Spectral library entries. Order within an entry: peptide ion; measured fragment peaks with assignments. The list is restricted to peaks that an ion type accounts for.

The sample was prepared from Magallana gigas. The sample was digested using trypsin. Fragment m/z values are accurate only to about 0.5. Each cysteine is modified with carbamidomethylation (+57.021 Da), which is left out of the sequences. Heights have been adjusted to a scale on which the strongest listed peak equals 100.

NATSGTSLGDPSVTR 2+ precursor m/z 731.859
514.35 5 b6-H2O
532.33 3 b6
559.38 90 y5
560.41 20 y5+i
601.40 5 b7-H2O
619.40 4 b7
630.52 100 y13-H2O²⁺
639.47 15 y13²⁺
674.46 14 y6
714.44 81 b8-H2O or y7-NH3
722.69 67 parent-H2O²⁺
771.42 3 b9-H2O
789.48 4 b9
844.51 12 y8
845.54 4 y8+i
886.44 5 b10-H2O
904.45 16 b10
905.40 6 b10+i
931.54 16 y9
932.58 4 y9+i
1032.54 4 y10
1089.60 8 y11
1158.66 3 y12-H2O
1176.70 11 y12
1177.62 4 y12+i
P(correct): 0.99

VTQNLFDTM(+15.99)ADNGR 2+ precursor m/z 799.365
346.25 9 y3
426.27 4 b4-NH3
461.24 13 y4
528.31 7 a5
532.21 20 y5
533.24 4 y5+i
538.29 7 b5-H2O
539.25 15 b5-NH3
556.29 33 b5
557.28 7 b5+i
679.28 17 y6
680.30 4 y6+i
699.59 61 y12²⁺
703.38 15 b6
749.83 10 y13²⁺
780.38 31 y7
790.60 59 parent-H2O²⁺
818.38 10 b7
877.38 9 y8-H2O
895.34 67 y8
896.36 20 y8+i
901.50 4 b8-H2O
919.47 6 b8
1024.36 14 y9-H2O
1042.37 100 y9
1043.37 42 y9+i
1066.49 8 b9
1155.43 15 y10
1156.46 7 y10+i
1252.51 9 b11
1253.45 5 b11+i
1269.52 19 y11
1270.59 8 y11+i
P(correct): 0.99

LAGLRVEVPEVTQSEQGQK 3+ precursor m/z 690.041
589.18 55 y5
615.99 88 y11²⁺
665.56 35 y12²⁺
676.23 90 y6
740.60 26 b14²⁺
838.58 85 b8
839.56 26 b8+i
918.56 19 b9-NH3
961.70 100 b18²⁺
P(correct): 0.99

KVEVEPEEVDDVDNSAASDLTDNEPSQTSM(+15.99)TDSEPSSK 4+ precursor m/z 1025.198
418.24 43 y4
456.47 20 b4
585.37 19 b5
749.34 91 y7
750.25 26 y7+i
811.42 27 b7
842.94 14 b15²⁺
850.41 20 y8
878.59 45 b16²⁺
914.11 17 b17²⁺
940.58 18 b8
979.08 18 y18²⁺
1006.02 40 b19-H2O²⁺
1084.59 14 y10
1093.08 17 y20²⁺
1154.51 33 b10
1155.60 28 b10+i
1172.16 65 y22²⁺
1179.71 17 b22²⁺
1185.45 13 y11
1269.54 14 b11
1301.54 100 b24²⁺
1365.80 16 y26²⁺
P(correct): 0.99

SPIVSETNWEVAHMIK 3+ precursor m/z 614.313
298.22 9 b3
397.22 8 b4
528.37 5 y4
585.55 41 y15³⁺
723.05 100 y12²⁺
772.61 86 y13²⁺
827.49 4 y7
829.07 58 y14²⁺
P(correct): 0.99

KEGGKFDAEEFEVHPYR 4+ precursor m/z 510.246
336.40 29 y5²⁺
435.35 63 y3
436.33 15 y3+i
474.39 28 y7²⁺
500.54 18 b5
535.39 13 b14³⁺
572.21 13 y4
573.37 5 y4+i
594.41 32 y9-H2O²⁺ or y15³⁺
620.01 30 b11²⁺
637.64 100 y16³⁺
639.05 29 y10²⁺
671.44 6 y5
684.53 25 b12²⁺
P(correct): 0.99